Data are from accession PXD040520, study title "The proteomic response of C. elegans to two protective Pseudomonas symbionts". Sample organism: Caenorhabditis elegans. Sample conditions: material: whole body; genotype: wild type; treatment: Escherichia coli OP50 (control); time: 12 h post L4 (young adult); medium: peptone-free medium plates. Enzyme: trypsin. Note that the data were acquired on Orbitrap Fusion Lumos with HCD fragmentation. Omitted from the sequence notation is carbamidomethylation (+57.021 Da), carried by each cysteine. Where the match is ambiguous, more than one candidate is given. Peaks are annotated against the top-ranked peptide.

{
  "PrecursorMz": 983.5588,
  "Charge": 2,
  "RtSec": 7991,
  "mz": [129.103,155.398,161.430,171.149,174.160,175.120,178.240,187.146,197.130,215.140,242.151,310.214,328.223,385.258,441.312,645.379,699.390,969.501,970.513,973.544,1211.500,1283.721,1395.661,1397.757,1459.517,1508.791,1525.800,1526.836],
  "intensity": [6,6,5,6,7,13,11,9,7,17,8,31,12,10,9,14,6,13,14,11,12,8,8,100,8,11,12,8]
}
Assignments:
175.12 y1
187.15 a2
197.13 b2-18
215.14 b2
242.15 int(LQ)
310.21 b3-18
328.22 b3
385.26 y3
441.31 b4
645.38 y5
699.39 y12(2+)
973.54 y8
1397.76 y12
1508.79 y13-17
1525.80 y13
Likeliest peptide: LTILQPNNVNTLPYPLR, probability 99%
Mods: none
Molecular formula: C90H148N24O25
Calculated mass: 1965.1047 Da
Precursor error: -0.9 ppm
Intensity explained: 71%
Species: Caenorhabditis elegans
Stretches of unproven order: L1-T2, P6-V9, N10-L12, P13-Y14, P15-L16